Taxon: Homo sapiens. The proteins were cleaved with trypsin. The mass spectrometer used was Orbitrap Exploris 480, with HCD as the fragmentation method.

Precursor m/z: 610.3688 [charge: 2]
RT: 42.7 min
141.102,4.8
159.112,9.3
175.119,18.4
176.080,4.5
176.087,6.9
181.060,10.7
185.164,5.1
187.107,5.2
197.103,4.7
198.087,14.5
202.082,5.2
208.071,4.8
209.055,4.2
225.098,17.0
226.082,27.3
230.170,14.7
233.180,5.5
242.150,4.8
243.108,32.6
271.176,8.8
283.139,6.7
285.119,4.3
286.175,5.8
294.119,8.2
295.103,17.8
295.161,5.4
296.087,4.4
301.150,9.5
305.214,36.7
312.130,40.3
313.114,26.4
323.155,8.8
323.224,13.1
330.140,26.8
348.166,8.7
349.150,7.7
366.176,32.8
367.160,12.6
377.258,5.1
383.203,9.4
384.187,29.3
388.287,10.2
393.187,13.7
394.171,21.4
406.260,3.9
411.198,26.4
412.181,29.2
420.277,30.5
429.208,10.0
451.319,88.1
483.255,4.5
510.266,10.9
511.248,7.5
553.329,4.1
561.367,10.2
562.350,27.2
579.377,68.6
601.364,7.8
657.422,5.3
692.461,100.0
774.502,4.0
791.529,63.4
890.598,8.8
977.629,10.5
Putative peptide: QNSVVLQK(+304.21)
Reliability: firm
Modified residues: a TMTpro tag on K8
Precursor error: -2.2 ppm
Matched intensity: 66%
Taxon: Homo sapiens
Order taken from the database: Q1-N2
Fragment annotation:
159.112: internal-SV-CO
187.107: internal-SV
202.082: internal-NS
225.098: b2-H2O
226.082: b2-NH3
242.150: internal-LQ
243.108: b2
283.139: internal-NSV-H2O
286.175: internal-SVV
301.150: internal-NSV
305.214: tag ion
312.130: b3-H2O
313.114: b3-NH3
330.140: b3
411.198: b4-H2O
412.181: b4-NH3
429.208: b4
451.319: y1
510.266: b5-H2O
511.248: b5-NH3
561.367: y2-H2O
562.350: y2-NH3
579.377: y2
601.364: precursor-H2O(2+)
692.461: y3
774.502: y4-NH3
791.529: y4
890.598: y5
977.629: y6